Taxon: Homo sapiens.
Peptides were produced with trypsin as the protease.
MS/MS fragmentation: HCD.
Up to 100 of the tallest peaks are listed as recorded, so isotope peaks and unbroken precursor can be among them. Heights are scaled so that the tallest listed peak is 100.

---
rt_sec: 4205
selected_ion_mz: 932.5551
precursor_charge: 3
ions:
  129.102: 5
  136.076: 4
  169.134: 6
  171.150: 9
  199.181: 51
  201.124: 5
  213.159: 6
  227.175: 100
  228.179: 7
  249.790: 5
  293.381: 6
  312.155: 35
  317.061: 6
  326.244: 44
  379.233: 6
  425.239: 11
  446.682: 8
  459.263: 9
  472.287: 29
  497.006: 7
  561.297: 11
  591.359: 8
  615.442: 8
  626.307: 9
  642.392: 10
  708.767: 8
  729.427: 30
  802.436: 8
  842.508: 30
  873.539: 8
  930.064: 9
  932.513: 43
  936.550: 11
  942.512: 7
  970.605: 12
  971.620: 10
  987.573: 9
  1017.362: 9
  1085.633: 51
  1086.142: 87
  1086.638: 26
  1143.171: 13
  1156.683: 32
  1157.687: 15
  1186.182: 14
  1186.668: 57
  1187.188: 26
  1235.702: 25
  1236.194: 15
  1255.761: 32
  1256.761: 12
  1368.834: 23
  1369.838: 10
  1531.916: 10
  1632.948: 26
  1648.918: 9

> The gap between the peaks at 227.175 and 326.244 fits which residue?
The spacing of 99.069 matches valine (V), whose residue mass is 99.068.

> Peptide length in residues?
Length: 25 residues.

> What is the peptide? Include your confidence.
1) ILVVSNPVDILTYIVWKISGLPVTR (confidence 99%)

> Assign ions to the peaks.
[(472.287, "y(4)"), (642.392, "y(6)"), (729.427, "y(7)"), (842.508, "y(8)"), (970.605, "y(9)"), (1156.683, "y(10)"), (1255.761, "y(11)"), (1368.834, "y(12)"), (1531.916, "y(13)"), (1632.948, "y(14)"), (930.064, "y(16)²⁺"), (987.573, "y(17)²⁺"), (1085.633, "y(19)²⁺"), (1186.182, "y(21)²⁺"), (1235.702, "y(22)²⁺"), (227.175, "b(2)"), (326.244, "b(3)"), (199.181, "a(2)"), (201.124, "internal IS"), (213.159, "internal LV"), (312.155, "internal PVD"), (425.239, "internal PVDI"), (136.076, "imm Y"), (228.179, "b(2) iso1"), (1086.142, "y(19)²⁺ iso1"), (1086.638, "y(19)²⁺ iso2"), (1157.687, "y(10) iso1"), (1236.194, "y(22)²⁺ iso1"), (1256.761, "y(11) iso1"), (1369.838, "y(12) iso1")]

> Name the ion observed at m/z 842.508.
For m/z 842.508, the assignment is y(8): the last 8 residues (ISGLPVTR), charge 1+.

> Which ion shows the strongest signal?
mz=227.175; ion=b(2); description=the first 2 residues (IL), charge 1+

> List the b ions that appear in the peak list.
b2 and b3.

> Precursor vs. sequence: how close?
+2.6 ppm, based on a calculated m/z of 932.5526.